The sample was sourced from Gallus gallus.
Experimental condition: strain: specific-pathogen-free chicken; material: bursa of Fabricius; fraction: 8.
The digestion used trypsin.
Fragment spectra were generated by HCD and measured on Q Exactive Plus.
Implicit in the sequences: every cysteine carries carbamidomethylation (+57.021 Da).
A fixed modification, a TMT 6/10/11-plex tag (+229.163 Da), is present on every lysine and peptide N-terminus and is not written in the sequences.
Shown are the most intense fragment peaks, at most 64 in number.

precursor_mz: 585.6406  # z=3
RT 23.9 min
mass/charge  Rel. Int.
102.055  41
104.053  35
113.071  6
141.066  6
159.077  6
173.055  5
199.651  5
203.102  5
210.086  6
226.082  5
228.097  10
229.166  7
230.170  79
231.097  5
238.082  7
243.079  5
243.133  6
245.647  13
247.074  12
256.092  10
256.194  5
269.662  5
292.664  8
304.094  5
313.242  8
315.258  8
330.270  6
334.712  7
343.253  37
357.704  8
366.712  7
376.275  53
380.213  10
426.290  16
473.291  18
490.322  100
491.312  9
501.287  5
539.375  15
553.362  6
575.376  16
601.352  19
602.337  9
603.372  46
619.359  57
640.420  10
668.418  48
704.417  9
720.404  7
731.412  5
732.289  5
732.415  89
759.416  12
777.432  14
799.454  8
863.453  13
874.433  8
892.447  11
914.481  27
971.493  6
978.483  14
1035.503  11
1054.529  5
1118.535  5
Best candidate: LM(+15.99)LEMDGTENK
Confidence: secure, 99%
Mods: oxidation on M2; Molecular formula: C68[13C]8H129N15[15N]2O25S2; Bonds covered: 9 of 10; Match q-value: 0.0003; Neutral mass: 1753.900 Da; Order not shown by the fragments: M2-L3
Labelled peaks: y1 +K at 376.275, y2 +N at 490.322, y3 +E at 619.359, y4 +T at 720.404, y5 +G at 777.432, y6 +D at 892.447, b1 +L at 343.253, b3 +M(+15.99)L at 603.372, b4 +E at 732.415, b5 +M at 863.453, b6 +D at 978.483, b7 +G at 1035.503, y2-NH3 at 473.291, y3-H2O at 601.352, y3-NH3 at 602.337, y5-H2O at 759.416, y5-H2O^2 at 380.213, b2-CH4SO at 426.290, b3-CH4SO at 539.375, b4-CH4SO at 668.418, b5-CH4SO at 799.454, b6-CH4SO at 914.481, b8-H2O at 1118.535, a1 at 315.258, a3 at 575.376, a4 at 704.417, GT-H2O internal at 141.066, GT internal at 159.077, DG internal at 173.055, TE-CO internal at 203.102, TE internal at 231.097, LE internal at 243.133, MD internal at 247.074, MDG internal at 304.094, imm. E at 102.055, imm. M at 104.053, intact tag at 230.170